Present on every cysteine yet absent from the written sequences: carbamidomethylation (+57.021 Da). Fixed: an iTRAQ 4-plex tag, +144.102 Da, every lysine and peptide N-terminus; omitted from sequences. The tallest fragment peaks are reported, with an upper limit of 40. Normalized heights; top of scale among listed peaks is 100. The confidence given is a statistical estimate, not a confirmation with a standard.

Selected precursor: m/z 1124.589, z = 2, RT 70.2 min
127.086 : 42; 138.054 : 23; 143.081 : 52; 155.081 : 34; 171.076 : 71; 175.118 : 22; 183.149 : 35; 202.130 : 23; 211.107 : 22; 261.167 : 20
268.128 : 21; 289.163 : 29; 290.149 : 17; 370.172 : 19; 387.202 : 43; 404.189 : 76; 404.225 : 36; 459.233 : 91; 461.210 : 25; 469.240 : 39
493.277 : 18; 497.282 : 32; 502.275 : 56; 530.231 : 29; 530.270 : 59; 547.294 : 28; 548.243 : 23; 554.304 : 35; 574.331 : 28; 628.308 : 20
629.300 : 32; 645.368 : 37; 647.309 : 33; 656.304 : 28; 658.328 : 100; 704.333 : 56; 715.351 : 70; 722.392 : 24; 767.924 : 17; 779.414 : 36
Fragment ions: y1 175.118 | b1 202.130 | a2 261.167 | int GPP(ox) 268.128 | b2 289.163 | int P(ox)GAQ 370.172 | y4-NH3 387.202 | y4 404.225 | b4 459.233 | a5 502.275 | b5 530.270 | y6 574.331 | y7 645.368 | b6 658.328 | b7 715.351
Peptide matches:
1) GSP(ox)GAQGPP(ox)GAP(ox)GPLGIAGITGAR	0.30
2) none of these	0.70

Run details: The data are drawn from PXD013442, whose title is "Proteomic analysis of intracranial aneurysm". The sample analysed here came from Homo sapiens. Experimental condition: material: brain vessel tissue; groups in itraq mix: control and three intracranial aneurysm subgroups (pooled). Peptides were generated by digestion with trypsin. Fragmentation: HCD; instrument: LTQ Orbitrap.